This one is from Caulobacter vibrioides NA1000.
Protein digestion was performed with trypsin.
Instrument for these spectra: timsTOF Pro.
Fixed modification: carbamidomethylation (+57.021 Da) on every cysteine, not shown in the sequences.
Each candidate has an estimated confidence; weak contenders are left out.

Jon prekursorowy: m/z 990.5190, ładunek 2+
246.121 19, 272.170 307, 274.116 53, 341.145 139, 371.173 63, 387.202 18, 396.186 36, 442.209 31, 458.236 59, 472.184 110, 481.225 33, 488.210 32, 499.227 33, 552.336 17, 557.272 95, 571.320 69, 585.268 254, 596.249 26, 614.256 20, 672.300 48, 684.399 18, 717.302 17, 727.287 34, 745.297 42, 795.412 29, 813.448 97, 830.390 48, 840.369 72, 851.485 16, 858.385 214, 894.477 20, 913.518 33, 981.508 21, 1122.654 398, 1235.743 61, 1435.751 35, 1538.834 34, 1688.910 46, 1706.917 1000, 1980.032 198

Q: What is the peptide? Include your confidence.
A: SWPAGDMLPLVELIADPR
Assignment confidence: 99%

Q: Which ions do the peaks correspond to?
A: 246.121 [a2] | 272.170 [y2] | 274.116 [b2] | 341.145 [PAGD internal] | 371.173 [b3] | 387.202 [y3] | 442.209 [b4] | 458.236 [y4] | 472.184 [PAGDM internal] | 481.225 [b5-H2O] | 499.227 [b5] | 552.336 [PLVEL internal] | 571.320 [y5] | 585.268 [PAGDML internal] | 596.249 [b6-H2O] | 614.256 [b6] | 684.399 [y6] | 717.302 [a7] | 727.287 [b7-H2O] | 745.297 [b7] | 813.448 [y7] | 830.390 [a8] | 840.369 [b8-H2O] | 858.385 [b8] | 981.508 [precursor-H2O 2+] | 1122.654 [y10] | 1235.743 [y11] | 1538.834 [y14] | 1688.910 [y16-H2O] | 1706.917 [y16] | 1980.032 [precursor]

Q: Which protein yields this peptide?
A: DNA gyrase subunit A (gyrA, A0A0H3C8L4), residues 422 to 439.